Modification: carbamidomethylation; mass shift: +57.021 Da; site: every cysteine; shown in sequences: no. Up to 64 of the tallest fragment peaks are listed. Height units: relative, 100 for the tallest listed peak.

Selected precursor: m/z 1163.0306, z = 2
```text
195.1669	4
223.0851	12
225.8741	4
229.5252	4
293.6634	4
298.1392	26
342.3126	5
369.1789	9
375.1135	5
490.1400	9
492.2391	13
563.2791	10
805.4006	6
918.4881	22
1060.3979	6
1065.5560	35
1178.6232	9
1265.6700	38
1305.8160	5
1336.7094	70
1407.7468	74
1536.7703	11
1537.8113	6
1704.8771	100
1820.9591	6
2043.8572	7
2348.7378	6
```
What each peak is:
y4: 492.2391
y5 +A: 563.2791
y7 +EL: 805.4006
y8 +L: 918.4881
y9 +F: 1065.5560
y11 +SL: 1265.6700
y12 +A: 1336.7094
y13 +A: 1407.7468
y14 +E: 1536.7703
y16 +PA: 1704.8771
b11: 1060.3979
PAE internal: 298.1392
PAEA internal: 369.1789
DGSD internal: 375.1135
Possible peptides:
* MDGSDDPAEAASLFLELASETR (very high, 99%)
PTMs: none | Chemical formula: C97H153N25O39S | Mass error: -0.5 ppm | Share of listed intensity explained: 84% | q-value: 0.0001 | Organism: Nitrososphaera viennensis | Order taken from the database: M1-D6, P7-A8, S12-L13, E16-L17, S19-R22

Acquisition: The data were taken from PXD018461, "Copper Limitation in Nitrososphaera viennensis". Taxon: Nitrososphaera viennensis EN76. The sample: strain: EN76; material: cells; treatment: copper limitation (TETA chelator); time: 13 days; extract: TRIzol protein extract. Cleavage enzyme: trypsin. The data come from Q Exactive Plus. The peak lists were processed by MaxQuant, which moves fragments of known charge to their 1+ m/z.